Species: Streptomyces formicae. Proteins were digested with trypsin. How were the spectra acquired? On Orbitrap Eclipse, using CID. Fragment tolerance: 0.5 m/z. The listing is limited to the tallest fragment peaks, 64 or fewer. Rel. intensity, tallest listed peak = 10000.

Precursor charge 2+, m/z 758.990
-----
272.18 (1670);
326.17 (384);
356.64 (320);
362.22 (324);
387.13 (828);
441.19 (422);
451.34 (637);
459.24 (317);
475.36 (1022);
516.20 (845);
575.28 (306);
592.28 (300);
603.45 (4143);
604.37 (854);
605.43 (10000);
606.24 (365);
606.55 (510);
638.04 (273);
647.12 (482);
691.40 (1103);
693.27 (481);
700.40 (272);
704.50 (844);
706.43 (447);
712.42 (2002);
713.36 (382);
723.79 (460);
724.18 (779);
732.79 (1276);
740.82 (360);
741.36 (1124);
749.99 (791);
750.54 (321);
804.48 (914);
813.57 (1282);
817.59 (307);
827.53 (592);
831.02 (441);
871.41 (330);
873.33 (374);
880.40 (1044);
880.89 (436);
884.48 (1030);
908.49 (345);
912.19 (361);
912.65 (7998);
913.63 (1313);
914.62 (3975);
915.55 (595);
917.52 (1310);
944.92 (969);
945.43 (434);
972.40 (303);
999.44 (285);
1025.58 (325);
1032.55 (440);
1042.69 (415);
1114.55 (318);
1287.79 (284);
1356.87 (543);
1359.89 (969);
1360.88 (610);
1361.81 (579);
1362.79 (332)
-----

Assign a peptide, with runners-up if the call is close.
{"[TMTpro]-GLQPLVPGK[TMTpro]": "99%"}

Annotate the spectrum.
362.22 b1, 451.34 y1, 475.36 b2, 603.45 b3, 604.37 b3 13C, 605.43 y3, 606.24 y3 13C, 700.40 b4, 704.50 y4, 749.99 p-H2O++, 813.57 b5, 817.59 y5, 912.65 b6, 913.63 b6 13C, 914.62 y6, 915.55 y6 13C, 1025.58 y7-NH3, 1042.69 y7

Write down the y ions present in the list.
y1, y3, y4, y5, y6 and y7.

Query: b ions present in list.
b1, b2, b3, b4, b5 and b6.

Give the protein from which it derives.
Pyruvate kinase (pyk, A0ABY3WIE9), residues 340 to 348 (shared; other genes: 1).

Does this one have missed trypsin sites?
Missed sites: 0.